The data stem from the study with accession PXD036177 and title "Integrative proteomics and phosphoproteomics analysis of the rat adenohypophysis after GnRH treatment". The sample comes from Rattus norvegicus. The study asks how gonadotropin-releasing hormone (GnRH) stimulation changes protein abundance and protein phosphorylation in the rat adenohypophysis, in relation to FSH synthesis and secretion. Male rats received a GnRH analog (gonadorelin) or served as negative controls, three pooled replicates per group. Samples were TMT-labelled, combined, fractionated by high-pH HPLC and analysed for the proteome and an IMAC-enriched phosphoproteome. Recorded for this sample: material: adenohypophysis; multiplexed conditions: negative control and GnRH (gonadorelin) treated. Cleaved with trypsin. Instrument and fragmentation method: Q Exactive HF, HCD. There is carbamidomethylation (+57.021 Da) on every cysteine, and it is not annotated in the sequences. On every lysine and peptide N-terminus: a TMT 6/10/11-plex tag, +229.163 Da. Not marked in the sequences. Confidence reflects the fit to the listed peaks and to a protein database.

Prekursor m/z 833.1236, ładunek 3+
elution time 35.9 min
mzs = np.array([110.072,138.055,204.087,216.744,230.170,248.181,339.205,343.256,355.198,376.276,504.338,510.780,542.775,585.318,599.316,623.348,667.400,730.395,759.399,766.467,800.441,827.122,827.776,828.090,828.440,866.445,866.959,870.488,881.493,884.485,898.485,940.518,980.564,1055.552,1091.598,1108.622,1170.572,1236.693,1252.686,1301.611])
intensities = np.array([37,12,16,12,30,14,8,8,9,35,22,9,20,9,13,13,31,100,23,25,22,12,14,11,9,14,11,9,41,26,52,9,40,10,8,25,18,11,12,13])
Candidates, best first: unidentified